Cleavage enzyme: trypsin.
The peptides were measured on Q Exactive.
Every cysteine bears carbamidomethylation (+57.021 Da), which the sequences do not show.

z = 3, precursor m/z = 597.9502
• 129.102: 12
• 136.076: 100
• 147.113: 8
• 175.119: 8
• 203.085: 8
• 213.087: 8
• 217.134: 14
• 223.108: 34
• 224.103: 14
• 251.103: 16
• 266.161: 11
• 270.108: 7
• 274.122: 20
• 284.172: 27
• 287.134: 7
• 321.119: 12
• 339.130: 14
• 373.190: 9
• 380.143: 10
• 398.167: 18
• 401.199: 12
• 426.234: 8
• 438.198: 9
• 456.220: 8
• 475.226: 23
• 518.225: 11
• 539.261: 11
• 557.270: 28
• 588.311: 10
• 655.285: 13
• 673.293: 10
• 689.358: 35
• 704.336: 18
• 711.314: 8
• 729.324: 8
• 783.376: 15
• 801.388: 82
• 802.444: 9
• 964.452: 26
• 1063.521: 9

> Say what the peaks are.
129.102 → y1-H2O
136.076 → Y immonium
147.113 → y1
203.085 → internal-AM
266.161 → y2-H2O
270.108 → b3
274.122 → internal-AAM
284.172 → y2
339.130 → b4-H2O
373.190 → internal-VAAM
401.199 → y7^2
426.234 → internal-PSVAA
438.198 → b5-H2O
456.220 → y4
518.225 → internal-PFTGD
539.261 → y5-H2O
557.270 → y5
655.285 → internal-PFTGDH
704.336 → y6
711.314 → b8-H2O
729.324 → b8
783.376 → y7-H2O
801.388 → y7
964.452 → y8
1063.521 → y9

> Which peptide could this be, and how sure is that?
1. DGPSVAAMVYPFTGDHK [very high]